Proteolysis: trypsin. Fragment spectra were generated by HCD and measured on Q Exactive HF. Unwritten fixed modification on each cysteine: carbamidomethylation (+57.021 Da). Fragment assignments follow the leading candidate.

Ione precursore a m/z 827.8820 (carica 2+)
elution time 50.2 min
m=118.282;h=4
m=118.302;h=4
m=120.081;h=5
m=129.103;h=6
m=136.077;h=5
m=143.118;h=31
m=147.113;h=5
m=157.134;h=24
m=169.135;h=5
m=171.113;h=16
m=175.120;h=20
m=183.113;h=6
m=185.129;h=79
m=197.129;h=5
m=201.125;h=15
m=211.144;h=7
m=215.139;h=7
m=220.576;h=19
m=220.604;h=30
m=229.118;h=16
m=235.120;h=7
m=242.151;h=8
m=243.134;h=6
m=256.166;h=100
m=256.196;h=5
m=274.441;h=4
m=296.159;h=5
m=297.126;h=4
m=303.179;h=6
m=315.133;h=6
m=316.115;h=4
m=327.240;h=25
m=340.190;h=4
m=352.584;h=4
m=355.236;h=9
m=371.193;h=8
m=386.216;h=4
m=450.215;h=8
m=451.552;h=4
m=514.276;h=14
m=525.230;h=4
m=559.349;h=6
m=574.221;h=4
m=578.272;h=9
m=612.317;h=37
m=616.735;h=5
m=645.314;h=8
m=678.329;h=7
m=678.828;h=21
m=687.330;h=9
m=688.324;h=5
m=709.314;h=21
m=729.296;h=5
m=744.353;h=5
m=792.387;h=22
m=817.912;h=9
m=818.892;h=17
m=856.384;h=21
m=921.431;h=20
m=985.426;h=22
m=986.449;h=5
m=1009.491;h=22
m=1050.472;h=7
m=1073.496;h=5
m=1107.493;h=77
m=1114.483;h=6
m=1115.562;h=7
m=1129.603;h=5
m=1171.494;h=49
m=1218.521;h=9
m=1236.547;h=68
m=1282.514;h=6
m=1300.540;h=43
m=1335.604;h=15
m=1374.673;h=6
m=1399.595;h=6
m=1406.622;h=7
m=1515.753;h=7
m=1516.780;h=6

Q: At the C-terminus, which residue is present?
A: Arginine, written R.

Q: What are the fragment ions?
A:
175.120  y1
450.215  y3
578.272  y4
709.314  y5
856.384  y6
985.426  y7
1171.494  y9
1300.540  y10
1399.595  y11
185.129  b2
256.166  b3
355.236  b4
386.216  y3-CH4SO
514.276  y4-CH4SO
645.314  y5-CH4SO
792.387  y6-CH4SO
921.431  y7-CH4SO
1050.472  y8-CH4SO
1107.493  y9-CH4SO
1282.514  y10-H2O
1335.604  y11-CH4SO
157.134  a2
327.240  a4
242.151  AAV internal
316.115  EGE internal
371.193  AAVE internal
120.081  imm F

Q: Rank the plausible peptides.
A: IAAVEGEEFMQQM[+15.9949]R
Probability: 98%
Runners-up: -